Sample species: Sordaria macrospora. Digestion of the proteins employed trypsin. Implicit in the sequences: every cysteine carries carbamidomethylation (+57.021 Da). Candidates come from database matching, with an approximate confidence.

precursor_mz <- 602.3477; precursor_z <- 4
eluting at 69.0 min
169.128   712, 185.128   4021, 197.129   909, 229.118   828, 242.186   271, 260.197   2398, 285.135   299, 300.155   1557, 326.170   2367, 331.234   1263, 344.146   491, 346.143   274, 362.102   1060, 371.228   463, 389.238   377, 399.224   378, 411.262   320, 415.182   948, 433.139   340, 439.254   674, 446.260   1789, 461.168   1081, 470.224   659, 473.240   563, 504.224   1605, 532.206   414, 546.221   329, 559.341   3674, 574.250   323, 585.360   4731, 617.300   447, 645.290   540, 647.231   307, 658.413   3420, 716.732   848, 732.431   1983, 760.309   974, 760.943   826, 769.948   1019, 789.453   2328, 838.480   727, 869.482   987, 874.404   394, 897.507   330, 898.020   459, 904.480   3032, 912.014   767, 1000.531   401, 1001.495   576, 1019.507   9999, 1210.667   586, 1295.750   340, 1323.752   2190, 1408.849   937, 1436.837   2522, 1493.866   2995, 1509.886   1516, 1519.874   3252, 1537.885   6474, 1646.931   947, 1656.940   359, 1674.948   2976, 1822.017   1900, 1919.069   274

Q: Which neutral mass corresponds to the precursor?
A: 2405.362 Da, i.e. (m/z − 1.00728) × 4.

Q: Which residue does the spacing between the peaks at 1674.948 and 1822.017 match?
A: A difference of 147.069 is observed; it matches phenylalanine (F), residue mass 147.068.

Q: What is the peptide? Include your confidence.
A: RMTDIINRPILLTHFPVEIK
P(correct): 99%

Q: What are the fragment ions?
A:
260.197  y2
389.238  y3
585.360  y5
732.431  y6
869.482  y7
504.224  b4
617.300  b5
1000.531  b8
1210.667  b10
1323.752  b11
1436.837  b12
1537.885  b13
1674.948  b14
1822.017  b15
1919.069  b16
242.186  y2-H2O
371.228  y3-H2O
300.155  b5-H2O++
1519.874  b13-H2O
760.943  b13-NH3++
1656.940  b14-H2O
1408.849  a12
1509.886  a13
326.170  int(PVE)
439.254  int(PVEI)
473.240  int(FPVE)
Probably co-isolated: ALDDMVIDAIK (2+, m/z 602.32): b2 185.128, y3 331.234, b4 415.182, y4 446.260, b5 546.221, y5 559.341, b6 645.290, y6 658.413, y7 789.453, y8 904.480, y9 1019.507